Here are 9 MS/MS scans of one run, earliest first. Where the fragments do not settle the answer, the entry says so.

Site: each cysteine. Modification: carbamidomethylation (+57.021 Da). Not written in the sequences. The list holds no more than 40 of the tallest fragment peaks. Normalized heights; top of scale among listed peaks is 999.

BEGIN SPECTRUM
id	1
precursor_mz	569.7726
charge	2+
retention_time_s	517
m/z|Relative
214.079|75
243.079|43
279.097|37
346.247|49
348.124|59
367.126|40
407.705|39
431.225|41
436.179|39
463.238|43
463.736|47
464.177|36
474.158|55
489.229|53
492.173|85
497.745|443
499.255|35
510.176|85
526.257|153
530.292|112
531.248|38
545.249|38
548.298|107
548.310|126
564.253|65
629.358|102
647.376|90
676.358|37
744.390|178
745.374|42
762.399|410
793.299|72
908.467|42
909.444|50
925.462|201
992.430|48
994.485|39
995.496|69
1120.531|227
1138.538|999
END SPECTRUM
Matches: {"SGS[-18.0106]YDVSDKAK": 0.90}
Precursor error: +0.4 ppm
Explained intensity: 77%
Matched peaks: 214.079 -> b3, 279.097 -> int YD, 346.247 -> y3, 463.238 -> y8^2, 463.736 -> y8^2 M+1, 464.177 -> a5, 474.158 -> b5-H2O, 489.229 -> y9-NH3^2, 492.173 -> b5, 497.745 -> y9^2, 526.257 -> y10^2, 530.292 -> y5-H2O, 548.310 -> y5, 629.358 -> y6-H2O, 647.376 -> y6, 744.390 -> y7-H2O, 745.374 -> y7-NH3, 762.399 -> y7, 793.299 -> b8, 925.462 -> y8, 992.430 -> b10, 994.485 -> y9, 1138.538 -> prec

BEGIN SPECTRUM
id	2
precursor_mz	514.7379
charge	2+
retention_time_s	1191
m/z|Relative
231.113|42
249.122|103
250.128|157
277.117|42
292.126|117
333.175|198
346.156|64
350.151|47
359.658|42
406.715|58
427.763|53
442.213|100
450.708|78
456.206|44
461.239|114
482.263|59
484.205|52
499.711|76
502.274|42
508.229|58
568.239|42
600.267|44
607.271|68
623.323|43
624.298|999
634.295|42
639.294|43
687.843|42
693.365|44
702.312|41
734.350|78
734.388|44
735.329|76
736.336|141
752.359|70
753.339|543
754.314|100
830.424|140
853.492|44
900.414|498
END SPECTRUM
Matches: {"GAFEYQGQ[+0.9840]K": 0.95}
Precursor error: +0.2 ppm
Explained intensity: 59%
Matched peaks: 249.122 -> int FE-CO, 277.117 -> int FE, 333.175 -> y3, 450.708 -> y7^2, 461.239 -> y4, 568.239 -> b5, 607.271 -> y5-NH3, 624.298 -> y5, 735.329 -> y6-H2O, 753.339 -> y6, 900.414 -> y7

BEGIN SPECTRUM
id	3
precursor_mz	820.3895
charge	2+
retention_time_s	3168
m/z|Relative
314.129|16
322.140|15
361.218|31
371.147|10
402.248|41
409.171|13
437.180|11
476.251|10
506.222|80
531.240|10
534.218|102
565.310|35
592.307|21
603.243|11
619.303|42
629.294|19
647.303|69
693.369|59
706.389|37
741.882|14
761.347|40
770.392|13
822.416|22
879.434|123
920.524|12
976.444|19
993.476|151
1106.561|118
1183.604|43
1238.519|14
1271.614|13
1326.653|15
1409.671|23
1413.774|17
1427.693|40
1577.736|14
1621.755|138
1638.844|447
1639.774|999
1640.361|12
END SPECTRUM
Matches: {"PDTGYLNGEQYNIR": 0.99}
Precursor error: +0.4 ppm
Explained intensity: 67%
Cleavage: one end was not made by the enzyme
Matched peaks: 322.140 -> int TGY, 402.248 -> y3, 506.222 -> a5, 534.218 -> b5, 565.310 -> y4, 629.294 -> b6-H2O, 647.303 -> b6, 693.369 -> y5, 761.347 -> b7, 822.416 -> y6, 879.434 -> y7, 976.444 -> y8-NH3, 993.476 -> y8, 1106.561 -> y9, 1326.653 -> y11, 1409.671 -> y12-H2O, 1427.693 -> y12, 1639.774 -> prec

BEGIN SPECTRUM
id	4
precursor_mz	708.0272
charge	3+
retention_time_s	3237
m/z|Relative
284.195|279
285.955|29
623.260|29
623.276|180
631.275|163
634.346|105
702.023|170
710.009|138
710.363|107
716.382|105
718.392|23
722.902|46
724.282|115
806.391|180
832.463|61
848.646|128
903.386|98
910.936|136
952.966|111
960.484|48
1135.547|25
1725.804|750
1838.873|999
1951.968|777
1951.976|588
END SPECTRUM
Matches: unassigned

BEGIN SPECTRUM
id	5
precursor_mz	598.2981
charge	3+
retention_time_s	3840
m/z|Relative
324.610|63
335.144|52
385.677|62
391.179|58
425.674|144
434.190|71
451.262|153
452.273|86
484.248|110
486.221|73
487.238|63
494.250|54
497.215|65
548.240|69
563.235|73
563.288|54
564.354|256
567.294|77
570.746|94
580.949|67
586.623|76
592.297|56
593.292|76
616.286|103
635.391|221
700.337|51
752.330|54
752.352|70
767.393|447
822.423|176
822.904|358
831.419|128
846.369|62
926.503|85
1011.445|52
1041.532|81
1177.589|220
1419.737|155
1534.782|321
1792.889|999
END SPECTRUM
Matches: {"MQNQLHN[+0.9840]GSFAILYR": 0.99}
Precursor error: -0.1 ppm
Explained intensity: 49%
Matched peaks: 425.674 -> b7-NH3^2, 434.190 -> b7^2, 451.262 -> y3, 484.248 -> int QNQL, 497.215 -> b9-H2O^2, 564.354 -> y4, 570.746 -> b10-H2O^2, 592.297 -> prec-H2O^3, 635.391 -> y5, 752.352 -> b6, 767.393 -> y13^2, 822.423 -> y14-H2O^2, 822.904 -> y14-NH3^2, 831.419 -> y14^2, 926.503 -> y8, 1011.445 -> b9, 1041.532 -> y9, 1419.737 -> y12

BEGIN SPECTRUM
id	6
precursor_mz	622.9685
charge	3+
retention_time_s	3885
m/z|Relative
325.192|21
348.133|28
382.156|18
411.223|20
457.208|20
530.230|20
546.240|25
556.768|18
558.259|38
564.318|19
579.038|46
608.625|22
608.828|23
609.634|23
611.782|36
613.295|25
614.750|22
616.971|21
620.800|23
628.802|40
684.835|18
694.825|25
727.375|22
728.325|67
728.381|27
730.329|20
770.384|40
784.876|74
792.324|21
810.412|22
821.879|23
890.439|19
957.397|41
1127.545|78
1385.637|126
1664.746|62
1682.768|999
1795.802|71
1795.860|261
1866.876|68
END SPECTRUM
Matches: {"AIDLS[-18.0106]EEERDYFLER": 0.50, "AID[-18.0106]LSEEERDYFLER": 0.35, "something unlisted": 0.15}
These differ only in where the modification sits.
Matched peaks (best match): 411.223 -> int IDLS[-18.0106], 564.318 -> y4, 616.971 -> prec-H2O^3, 628.802 -> y9^2, 727.375 -> y5, 1127.545 -> y8, 1385.637 -> y10, 1664.746 -> y13-H2O, 1682.768 -> y13, 1795.860 -> y14

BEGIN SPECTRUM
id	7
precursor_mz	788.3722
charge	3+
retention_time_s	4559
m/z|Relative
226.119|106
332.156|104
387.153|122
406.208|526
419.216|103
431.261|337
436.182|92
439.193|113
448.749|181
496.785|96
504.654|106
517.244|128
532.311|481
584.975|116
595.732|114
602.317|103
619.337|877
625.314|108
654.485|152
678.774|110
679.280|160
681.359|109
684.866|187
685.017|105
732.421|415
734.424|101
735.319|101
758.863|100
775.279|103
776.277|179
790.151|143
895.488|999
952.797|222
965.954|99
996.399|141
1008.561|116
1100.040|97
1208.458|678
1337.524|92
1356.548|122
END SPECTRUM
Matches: {"GGYGVTGN[+0.9840]DSSPDFLYLSTIGNK": 0.75, "something unlisted": 0.25}
Matched peaks: 387.153 -> int DSSP, 431.261 -> y4, 517.244 -> b6-H2O, 532.311 -> y5, 602.317 -> y6-NH3, 619.337 -> y6, 732.421 -> y7, 895.488 -> y8, 996.399 -> b11, 1008.561 -> y9, 1208.458 -> b13, 1337.524 -> b14-H2O

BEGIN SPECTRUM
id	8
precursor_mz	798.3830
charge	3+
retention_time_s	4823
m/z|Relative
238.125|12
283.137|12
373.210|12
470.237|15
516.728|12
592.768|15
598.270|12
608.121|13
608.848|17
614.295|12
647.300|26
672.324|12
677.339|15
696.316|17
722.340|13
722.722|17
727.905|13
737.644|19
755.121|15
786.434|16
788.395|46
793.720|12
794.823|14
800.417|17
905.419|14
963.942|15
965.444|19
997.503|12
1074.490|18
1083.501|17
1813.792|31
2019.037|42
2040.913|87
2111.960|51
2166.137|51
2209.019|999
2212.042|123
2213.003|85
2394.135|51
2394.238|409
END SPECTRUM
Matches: {"ALPANLPDFVEADITPLEMGNK plus a calcium ion in place of two protons (+37.947 Da), site not determined": 0.40, "something unlisted": 0.60}
Matched peaks: 283.137 -> int PAN, 788.395 -> y7, 963.942 -> y17^2, 1813.792 -> y16, 2040.913 -> y18, 2111.960 -> y19, 2209.019 -> y20

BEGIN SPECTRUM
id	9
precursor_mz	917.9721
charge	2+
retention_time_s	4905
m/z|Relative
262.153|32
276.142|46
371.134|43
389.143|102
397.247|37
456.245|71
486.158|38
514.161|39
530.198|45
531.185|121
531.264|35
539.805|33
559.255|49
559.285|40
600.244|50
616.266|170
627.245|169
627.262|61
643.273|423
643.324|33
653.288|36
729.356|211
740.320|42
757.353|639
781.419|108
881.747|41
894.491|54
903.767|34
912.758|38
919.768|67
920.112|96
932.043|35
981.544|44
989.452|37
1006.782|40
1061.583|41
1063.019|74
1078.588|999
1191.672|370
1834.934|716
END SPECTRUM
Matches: {"DN[+0.9840]WNILPSLSYIGVSR": 0.70, "DNWN[+0.9840]ILPSLSYIGVSR": 0.15, "something unlisted": 0.15}
These differ only in where the modification sits.
Matched peaks (best match): 262.153 -> y2, 389.143 -> a3, 514.161 -> b4-NH3, 531.185 -> b4, 539.805 -> y10^2, 627.245 -> b5-NH3, 729.356 -> a6, 740.320 -> b6-NH3, 757.353 -> b6, 781.419 -> y7, 894.491 -> y8, 981.544 -> y9, 1061.583 -> y10-NH3, 1078.588 -> y10, 1191.672 -> y11, 1834.934 -> prec

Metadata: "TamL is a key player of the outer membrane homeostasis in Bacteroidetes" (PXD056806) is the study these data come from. The analysed material came from Flavobacterium johnsoniae. Sample details: medium: CYE medium. Enzymatic digestion was performed using trypsin. Acquired on timsTOF Pro.